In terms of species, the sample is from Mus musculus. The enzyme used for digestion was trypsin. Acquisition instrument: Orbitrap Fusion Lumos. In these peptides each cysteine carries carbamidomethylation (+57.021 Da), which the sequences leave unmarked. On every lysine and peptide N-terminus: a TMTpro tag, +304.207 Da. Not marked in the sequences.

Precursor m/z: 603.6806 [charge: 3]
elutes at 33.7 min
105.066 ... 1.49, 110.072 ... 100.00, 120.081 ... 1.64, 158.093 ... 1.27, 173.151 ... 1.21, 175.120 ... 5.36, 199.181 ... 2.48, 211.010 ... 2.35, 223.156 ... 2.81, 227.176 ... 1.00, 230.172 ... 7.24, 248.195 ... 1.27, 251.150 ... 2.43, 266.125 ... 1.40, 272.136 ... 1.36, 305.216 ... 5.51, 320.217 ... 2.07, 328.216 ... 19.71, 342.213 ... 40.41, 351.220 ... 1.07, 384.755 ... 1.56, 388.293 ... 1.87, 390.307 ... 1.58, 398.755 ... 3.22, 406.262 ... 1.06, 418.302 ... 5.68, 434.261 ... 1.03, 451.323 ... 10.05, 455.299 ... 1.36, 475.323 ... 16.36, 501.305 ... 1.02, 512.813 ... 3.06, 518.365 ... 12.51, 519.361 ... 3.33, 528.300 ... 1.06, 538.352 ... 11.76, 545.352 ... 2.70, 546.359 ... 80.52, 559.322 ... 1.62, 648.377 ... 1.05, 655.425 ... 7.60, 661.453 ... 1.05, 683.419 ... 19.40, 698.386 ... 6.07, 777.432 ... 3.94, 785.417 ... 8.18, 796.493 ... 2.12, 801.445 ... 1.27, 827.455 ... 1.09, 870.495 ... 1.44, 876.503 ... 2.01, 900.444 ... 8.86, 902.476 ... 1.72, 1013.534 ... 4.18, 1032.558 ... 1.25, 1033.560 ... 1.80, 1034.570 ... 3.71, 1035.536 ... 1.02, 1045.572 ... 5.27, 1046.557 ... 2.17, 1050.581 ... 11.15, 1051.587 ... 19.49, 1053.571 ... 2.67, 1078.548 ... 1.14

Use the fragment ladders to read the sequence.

Precursor (3+) at m/z 603.6806: neutral mass 1808.020 Da.

The y ladder begins at 19.018 (water plus a proton) and is read from the C-terminus:
y1 451.323: +432.305 = K(+304.21)
y2 538.352: +87.029 = S
y3 698.386: +160.034 = C(+57.02)
y4 785.417: +87.031 = S
y5 900.444: +115.027 = D
y6 1013.534: +113.090 = L/I
Interval from the last y ion to the full peptide (MH+): 795.49 = an unassigned stretch

b series, read from the N-terminus, beginning at a proton (1.007):
b1 418.302: +417.295 = L/I with the terminal +304.21
b2 475.323: +57.021 = G
b3 546.359: +71.036 = A
b4 683.419: +137.060 = H

Given the precursor mass, the b ion at 683.419 and the y ion at 1013.534 break bonds that are 113.08 apart: L/I

The matching sequence is LGAHILDSCSK, which has a calculated mass of 1808.011 Da. The steps do not tell L from I, so the letters chosen there are not shown by the ladders.

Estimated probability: 99%
Explained peaks: 451.323 [y1]; 538.352 [y2]; 698.386 [y3]; 785.417 [y4]; 900.444 [y5]; 1013.534 [y6]; 418.302 [b1]; 475.323 [b2]; 546.359 [b3]; 683.419 [b4]; 342.213 [b4²⁺]; 398.755 [b5²⁺]; 455.299 [b6²⁺]; 512.813 [b7²⁺]; 390.307 [a1]; 518.365 [a3]; 655.425 [a4]; 199.181 [int(IL-CO)]; 223.156 [int(HI-CO)]; 227.176 [int(IL)]; 251.150 [int(HI)]; 266.125 [int(GAH)]; 110.072 [imm H]; 305.216 [intact tag]
Further peaks fit a co-eluting peptide: TIEEVVGR, charge 2, m/z 603.86; its peaks: 175.120 [y1]; 559.322 [y5]; 777.432 [b4]; 801.445 [y7]; 876.503 [b5]